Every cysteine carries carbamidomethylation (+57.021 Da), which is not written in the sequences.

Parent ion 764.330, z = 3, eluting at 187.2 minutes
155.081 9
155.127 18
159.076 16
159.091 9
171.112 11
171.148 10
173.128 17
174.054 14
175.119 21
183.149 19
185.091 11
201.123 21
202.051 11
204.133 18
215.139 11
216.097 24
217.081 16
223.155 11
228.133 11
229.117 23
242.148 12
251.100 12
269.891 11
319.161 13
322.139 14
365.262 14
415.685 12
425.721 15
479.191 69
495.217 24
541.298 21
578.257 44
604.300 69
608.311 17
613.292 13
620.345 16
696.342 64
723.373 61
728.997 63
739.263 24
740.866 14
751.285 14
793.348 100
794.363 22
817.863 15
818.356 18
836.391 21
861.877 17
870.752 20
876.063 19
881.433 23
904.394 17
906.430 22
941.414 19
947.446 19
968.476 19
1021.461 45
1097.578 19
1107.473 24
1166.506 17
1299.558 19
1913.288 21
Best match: TGGAYGEDLGADYN[Deamidated]LSQVCDGK, probability 99%
Modifications: deamidation on N14
Formula: C95H143N25O39S
Monoisotopic mass: 2289.9696 Da
Matched intensity: 29%
Cleavages seen: 11 of 21
Organism: Homo sapiens
Matched peaks:
204.133  y2
319.161  y3
479.191  y4
578.257  y5
793.348  y7
906.430  y8
1021.461  y9
1299.558  y11
159.076  b2
216.097  b3
751.285  b8
1166.506  y10-H2O
242.148  int. LGA

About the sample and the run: The sample was taken from Homo sapiens. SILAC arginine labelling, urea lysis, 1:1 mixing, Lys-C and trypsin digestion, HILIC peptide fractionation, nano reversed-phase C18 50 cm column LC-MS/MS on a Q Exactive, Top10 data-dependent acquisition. Recorded for this sample: strain: U2OS; material: whole cell lysate; method: SILAC (light vs heavy arginine), Q Exactive Top10 DDA. The digestion used trypsin. Fragmented by HCD.